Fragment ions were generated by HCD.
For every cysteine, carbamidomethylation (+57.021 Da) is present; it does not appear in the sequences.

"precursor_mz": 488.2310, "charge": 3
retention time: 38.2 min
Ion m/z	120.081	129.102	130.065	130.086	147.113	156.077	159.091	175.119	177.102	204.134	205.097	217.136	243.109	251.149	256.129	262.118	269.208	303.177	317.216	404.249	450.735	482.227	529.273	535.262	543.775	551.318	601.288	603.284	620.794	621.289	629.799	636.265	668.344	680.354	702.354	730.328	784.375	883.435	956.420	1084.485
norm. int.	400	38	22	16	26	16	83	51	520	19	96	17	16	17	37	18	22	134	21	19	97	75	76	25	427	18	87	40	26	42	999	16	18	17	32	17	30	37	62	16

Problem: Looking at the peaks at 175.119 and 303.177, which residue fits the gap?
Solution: The match is glutamine (Q): gap 128.058, residue mass 128.059.

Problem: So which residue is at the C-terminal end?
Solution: Arginine, written R.

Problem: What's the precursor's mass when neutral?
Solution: In daltons, 1461.671, from (m/z − 1.00728) × 3.

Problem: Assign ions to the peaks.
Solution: y(1) +R = 175.119 | y(2) +Q = 303.177 | y(4) +PE = 529.273 | y(7) 2+ +SQR = 450.735 | y(8) 2+ +W = 543.775 | y(9) 2+ +D = 601.288 | y(10) 2+ +G = 629.799 | b(2) +GF = 205.097 | b(3) +G = 262.118 | y(5)-NH3 = 668.344 | y(7)-NH3 = 883.435 | y(8)-NH3 2+ = 535.262 | y(10)-H2O 2+ = 620.794 | y(10)-NH3 2+ = 621.289 | a(2) = 177.102 | parent-H2O 3+ = 482.227 | imm(F) = 120.081 | imm(W) = 159.091

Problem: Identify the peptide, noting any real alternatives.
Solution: GFGDWSQRPEQR, 99%

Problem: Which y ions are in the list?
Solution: y1, y2, y4, y7, y8, y9 and y10.

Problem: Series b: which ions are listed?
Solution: b2 and b3.